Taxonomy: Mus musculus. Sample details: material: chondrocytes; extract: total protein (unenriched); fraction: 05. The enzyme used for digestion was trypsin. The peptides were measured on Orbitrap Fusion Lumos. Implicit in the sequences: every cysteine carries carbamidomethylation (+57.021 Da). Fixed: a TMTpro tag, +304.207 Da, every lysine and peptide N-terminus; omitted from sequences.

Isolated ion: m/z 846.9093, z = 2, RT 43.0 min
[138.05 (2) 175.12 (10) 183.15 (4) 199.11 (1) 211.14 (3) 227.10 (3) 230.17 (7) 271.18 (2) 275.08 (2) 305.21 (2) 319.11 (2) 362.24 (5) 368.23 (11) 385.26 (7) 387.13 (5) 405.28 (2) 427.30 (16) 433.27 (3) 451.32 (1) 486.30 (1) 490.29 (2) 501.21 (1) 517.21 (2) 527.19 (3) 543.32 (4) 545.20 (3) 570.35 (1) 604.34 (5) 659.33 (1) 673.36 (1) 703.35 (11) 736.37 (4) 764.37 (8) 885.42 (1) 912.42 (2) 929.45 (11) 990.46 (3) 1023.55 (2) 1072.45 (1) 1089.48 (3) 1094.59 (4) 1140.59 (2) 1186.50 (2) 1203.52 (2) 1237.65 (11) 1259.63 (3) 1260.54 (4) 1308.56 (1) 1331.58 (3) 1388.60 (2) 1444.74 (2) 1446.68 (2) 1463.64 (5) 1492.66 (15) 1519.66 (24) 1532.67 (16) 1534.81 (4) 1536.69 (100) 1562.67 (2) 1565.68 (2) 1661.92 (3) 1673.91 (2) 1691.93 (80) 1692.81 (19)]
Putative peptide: GAGNCPECGTPLR - 0.99
PTMs: only the fixed ones
Error: -0.2 ppm
Share of listed intensity explained: 30%
Bonds covered: 10 of 12
Protein: CDK-activating kinase assembly factor MAT1 (Mnat1, P51949)
Protein positions: 42-54
Protein's organism: Mus musculus
Observed mass: 1691.804 Da
Order taken from the database: P6-E7, P11-L12
Peak identities: 1692.81 parent | 703.35 y6 | 368.23 y3-NH3 | 929.45 y8 | 175.12 y1 | 764.37 b5 | 385.26 y3 | 387.13 internal CPE | 362.24 b1 | 604.34 b4 | 1260.54 y11 | 736.37 a5 | 543.32 y5 | 433.27 b2 | 1089.48 y9 | 1331.58 y12 | 545.20 internal PECGT | 990.46 b7 | 1388.60 b11-NH3 | 305.21 cleaved tag | 405.28 a2 | 1203.52 y10 | 912.42 y8-NH3 | 1186.50 y10-NH3 | 271.18 y2-NH3 | 490.29 b3 | 319.11 internal CGT | 486.30 y4 | 1072.45 y9-NH3 | 1308.56 b10